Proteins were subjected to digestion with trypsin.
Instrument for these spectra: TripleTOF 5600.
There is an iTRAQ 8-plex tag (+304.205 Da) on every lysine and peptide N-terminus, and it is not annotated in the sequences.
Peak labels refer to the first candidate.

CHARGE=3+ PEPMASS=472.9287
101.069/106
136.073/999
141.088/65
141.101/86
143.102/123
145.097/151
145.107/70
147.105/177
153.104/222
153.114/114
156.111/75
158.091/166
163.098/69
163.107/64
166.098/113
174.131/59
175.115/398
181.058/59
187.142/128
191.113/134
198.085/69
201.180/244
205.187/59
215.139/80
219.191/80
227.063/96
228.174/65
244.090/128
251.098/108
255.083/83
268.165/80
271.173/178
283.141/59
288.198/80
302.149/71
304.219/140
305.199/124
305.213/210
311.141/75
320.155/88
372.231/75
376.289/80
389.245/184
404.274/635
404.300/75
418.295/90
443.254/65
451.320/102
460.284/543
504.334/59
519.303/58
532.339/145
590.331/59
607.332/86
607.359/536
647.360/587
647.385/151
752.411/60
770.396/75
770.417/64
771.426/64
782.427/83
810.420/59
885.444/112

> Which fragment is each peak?
101.07 = immonium Q, 136.07 = immonium Y, 158.09 = y1-17, 175.12 = y1, 244.09 = internal QD, 271.17 = y2-17, 288.20 = y2, 302.15 = internal FAT-18, 320.16 = internal FAT, 372.23 = y3-17, 376.29 = a1, 389.25 = y3, 404.27 = b1, 443.25 = y4-17, 460.28 = y4, 504.33 = a2, 532.34 = b2, 590.33 = y5-17, 607.36 = y5, 647.36 = b3, 752.41 = y6-18, 770.42 = y6, 771.43 = y6 13C, 782.43 = a4, 810.42 = b4, 885.44 = y7

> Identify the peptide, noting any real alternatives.
VQDYFATLR - very high, 99%

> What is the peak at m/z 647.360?
The ion b3 gives the peak at m/z 647.360; it corresponds to the first 3 residues (VQD), charge 1+.

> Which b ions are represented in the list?
b1, b2, b3 and b4.